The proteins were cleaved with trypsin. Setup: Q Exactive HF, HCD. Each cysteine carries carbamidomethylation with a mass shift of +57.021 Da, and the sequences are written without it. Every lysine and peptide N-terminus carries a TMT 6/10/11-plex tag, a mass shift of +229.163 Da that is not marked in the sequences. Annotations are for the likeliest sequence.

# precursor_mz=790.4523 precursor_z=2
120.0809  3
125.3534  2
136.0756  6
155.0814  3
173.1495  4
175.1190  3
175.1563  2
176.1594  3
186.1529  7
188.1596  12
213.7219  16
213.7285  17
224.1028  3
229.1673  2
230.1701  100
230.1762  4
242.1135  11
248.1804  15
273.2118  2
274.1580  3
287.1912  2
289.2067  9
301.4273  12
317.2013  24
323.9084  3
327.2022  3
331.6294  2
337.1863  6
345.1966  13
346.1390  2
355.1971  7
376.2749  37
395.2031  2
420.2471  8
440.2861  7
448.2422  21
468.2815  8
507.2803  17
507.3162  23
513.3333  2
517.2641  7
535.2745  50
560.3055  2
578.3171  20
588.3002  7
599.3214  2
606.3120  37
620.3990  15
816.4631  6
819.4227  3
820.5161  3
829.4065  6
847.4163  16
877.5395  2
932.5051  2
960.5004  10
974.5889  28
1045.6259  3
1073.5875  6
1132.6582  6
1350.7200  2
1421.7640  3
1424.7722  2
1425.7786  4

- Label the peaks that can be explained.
  230.1701 cleaved tag
535.2745 b3+
606.3120 b4+
376.2749 y1+
974.5889 y7+
317.2013 b1+
507.3162 y2+
448.2422 b2+
578.3171 a4+
507.2803 a3+
847.4163 b7+
620.3990 y3+
242.1135 internal PGS
960.5004 b8+
289.2067 a1+
420.2471 a2+
468.2815 internal PGSLL
517.2641 b3-H2O+
588.3002 b4-H2O+
355.1971 internal PGSL
829.4065 b7-H2O+
1073.5875 b9+
1132.6582 y9+
1045.6259 y8+
155.0814 internal PG
820.5161 y5+
224.1028 internal PGS-H2O
819.4227 a7+
932.5051 a8+
599.3214 internal PGSLLM
877.5395 y6+

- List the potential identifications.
  SMSAPGSLLMK, probability 99%

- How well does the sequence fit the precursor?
  Using the theoretical m/z of 790.4512, one obtains an error of +1.3 ppm.

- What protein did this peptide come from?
  Calcium/calmodulin-dependent protein kinase kinase 1 (Camkk1, Q8VBY2), residues 473 to 483.

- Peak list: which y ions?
  y1, y2, y3, y5, y6, y7, y8 and y9.

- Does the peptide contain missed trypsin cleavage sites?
  The peptide contains none.